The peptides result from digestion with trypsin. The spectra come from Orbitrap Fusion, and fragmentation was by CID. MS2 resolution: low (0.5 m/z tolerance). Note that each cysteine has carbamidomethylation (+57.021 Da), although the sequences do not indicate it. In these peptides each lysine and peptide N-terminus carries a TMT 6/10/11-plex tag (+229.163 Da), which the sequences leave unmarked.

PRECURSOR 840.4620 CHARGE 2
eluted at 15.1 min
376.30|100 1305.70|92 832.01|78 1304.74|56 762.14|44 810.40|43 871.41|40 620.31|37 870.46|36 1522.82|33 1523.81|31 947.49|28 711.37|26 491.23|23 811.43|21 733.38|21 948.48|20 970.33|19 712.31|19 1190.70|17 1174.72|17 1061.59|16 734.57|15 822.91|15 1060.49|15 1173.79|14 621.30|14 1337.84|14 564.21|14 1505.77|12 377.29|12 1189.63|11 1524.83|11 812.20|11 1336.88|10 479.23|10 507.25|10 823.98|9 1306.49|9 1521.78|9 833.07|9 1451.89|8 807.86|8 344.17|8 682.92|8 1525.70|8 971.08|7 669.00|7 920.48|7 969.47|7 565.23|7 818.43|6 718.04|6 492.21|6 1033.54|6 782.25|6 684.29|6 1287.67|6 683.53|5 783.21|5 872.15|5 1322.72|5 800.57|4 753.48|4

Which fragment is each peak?
376.30 → y1 +K
491.23 → y2 +D
620.31 → y3 +E
733.38 → y4 +I
870.46 → y5 +H
969.47 → y6 +V
669.00 → y9++ +YGF
344.17 → b1 +N
507.25 → b2 +Y
564.21 → b3 +G
711.37 → b4 +F
810.40 → b5 +V
947.49 → b6 +H
1060.49 → b7 +I
1189.63 → b8 +E
1304.74 → b9 +D
1287.67 → b9-NH3
479.23 → a2
377.29 → y1 13C
492.21 → y2 13C
565.23 → b3 13C
621.30 → y3 13C
811.43 → b5 13C
948.48 → b6 13C

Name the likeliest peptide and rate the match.
NYGFVHIEDK - secure, 99%

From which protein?
RNA-binding protein 4B (RBM4B, Q9BQ04), residues 36 to 45; it is shared, with other genes numbering 1.

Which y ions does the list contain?
y1, y2, y3, y4, y5, y6 and y9.